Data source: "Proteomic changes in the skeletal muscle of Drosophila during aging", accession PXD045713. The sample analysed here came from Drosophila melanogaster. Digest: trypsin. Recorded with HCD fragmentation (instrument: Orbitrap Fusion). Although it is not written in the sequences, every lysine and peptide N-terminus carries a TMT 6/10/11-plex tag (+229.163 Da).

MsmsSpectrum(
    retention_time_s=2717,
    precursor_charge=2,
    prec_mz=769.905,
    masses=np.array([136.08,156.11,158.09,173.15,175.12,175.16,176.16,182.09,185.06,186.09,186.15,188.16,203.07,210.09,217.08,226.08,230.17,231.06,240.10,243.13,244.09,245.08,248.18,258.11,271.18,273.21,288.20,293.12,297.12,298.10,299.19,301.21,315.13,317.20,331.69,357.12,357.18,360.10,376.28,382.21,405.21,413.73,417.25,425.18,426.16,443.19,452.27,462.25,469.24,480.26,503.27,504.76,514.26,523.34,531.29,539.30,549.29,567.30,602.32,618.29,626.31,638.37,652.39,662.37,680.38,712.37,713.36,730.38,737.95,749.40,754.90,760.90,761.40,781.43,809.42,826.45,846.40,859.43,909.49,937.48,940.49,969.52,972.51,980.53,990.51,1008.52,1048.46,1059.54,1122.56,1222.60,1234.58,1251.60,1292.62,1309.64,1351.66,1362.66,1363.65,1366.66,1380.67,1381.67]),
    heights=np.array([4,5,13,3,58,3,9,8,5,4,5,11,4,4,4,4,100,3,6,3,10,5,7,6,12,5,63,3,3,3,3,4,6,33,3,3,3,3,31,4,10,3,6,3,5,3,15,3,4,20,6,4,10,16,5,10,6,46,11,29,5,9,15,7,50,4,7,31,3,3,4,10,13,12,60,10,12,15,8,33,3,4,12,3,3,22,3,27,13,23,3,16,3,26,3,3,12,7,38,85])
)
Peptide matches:
1. SYSLEQANELR (prob. 0.99)
Neutral mass: 1537.795 Da; Residues the ladder does not order: none
Fragment matches: 230.17 (tag ion), 288.20 (y2), 809.42 (b5), 175.12 (y1), 680.38 (b4), 567.30 (b3), 317.20 (b1), 937.48 (b6), 730.38 (y6), 1059.54 (y9), 1222.60 (y10), 1008.52 (b7), 480.26 (b2), 1251.60 (b9), 452.27 (a2), 652.39 (a4), 859.43 (y7), 761.40 (precursor-17(2+)), 158.09 (y1-17), 1122.56 (b8), 271.18 (y2-17), 972.51 (y8), 781.43 (a5), 602.32 (y5), 539.30 (a3), 514.26 (y4-17), 244.09 (internal NE), 760.90 (precursor-18(2+)), 909.49 (a6), 662.37 (b4-18), 713.36 (y6-17), 549.29 (b3-18), 315.13 (internal ANE), 240.10 (internal EQ-18), 417.25 (y3), 258.11 (internal EQ), 531.29 (y4), 186.09 (internal AN), 136.08 (imm Y), 226.08 (internal NE-18), 712.37 (y6-18), 443.19 (internal EQAN), 990.51 (b7-18), 297.12 (internal ANE-18), 980.53 (a7), 1234.58 (b9-17), 243.13 (internal LE), 357.18 (internal NEL), 462.25 (b2-18)